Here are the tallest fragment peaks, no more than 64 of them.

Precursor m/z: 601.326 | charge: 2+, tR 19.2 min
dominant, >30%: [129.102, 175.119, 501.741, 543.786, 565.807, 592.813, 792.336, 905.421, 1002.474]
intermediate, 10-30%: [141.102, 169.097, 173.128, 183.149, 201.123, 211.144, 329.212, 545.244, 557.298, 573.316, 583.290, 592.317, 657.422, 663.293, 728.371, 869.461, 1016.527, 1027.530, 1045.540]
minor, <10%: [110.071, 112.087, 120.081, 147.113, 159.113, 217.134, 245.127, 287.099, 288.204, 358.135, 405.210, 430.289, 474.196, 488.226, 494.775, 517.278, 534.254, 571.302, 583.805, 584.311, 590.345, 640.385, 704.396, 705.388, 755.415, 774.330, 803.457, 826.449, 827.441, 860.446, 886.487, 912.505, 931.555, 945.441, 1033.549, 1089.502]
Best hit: APFNDLNVRR
Probability: 99%
Formula: C52H84N18O15; Theoretical neutral mass: 1200.6364 Da; Intensity explained: 35%; Protein: Extracellular solute-binding protein family 5 (Amuc_1853, B2UN56); Residues: 412-421; Order not shown by the fragments: N4-D5, L6-N7, V8-R9
Ion assignments: y1 +R 175.119; y3 +VR 430.289; y5 +LN 657.422; y5++ 329.212; y7 +ND 886.487; y8 +F 1033.549; y8++ 517.278; y9++ +P 565.807; b2 +AP 169.097; b9 1027.530; y5-NH3 640.385; y6-NH3 755.415; y7-NH3 869.461; y8-NH3 1016.527; y9-NH3++ 557.298; a2 141.102; prec-H2O++ 592.317; prec-NH3++ 592.813; internal PFND 474.196; imm R-NH3 112.087; imm F 120.081

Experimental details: The sample material stems from Akkermansia muciniphila ATCC BAA-835. Sample conditions: strain: MucT (ATCC BAA-835); material: cells; medium: basal medium; treatment: vehicle control; time: 12 h. The digesting enzyme was trypsin. Spectra were acquired by HCD fragmentation; the instrument was Orbitrap Exploris 480.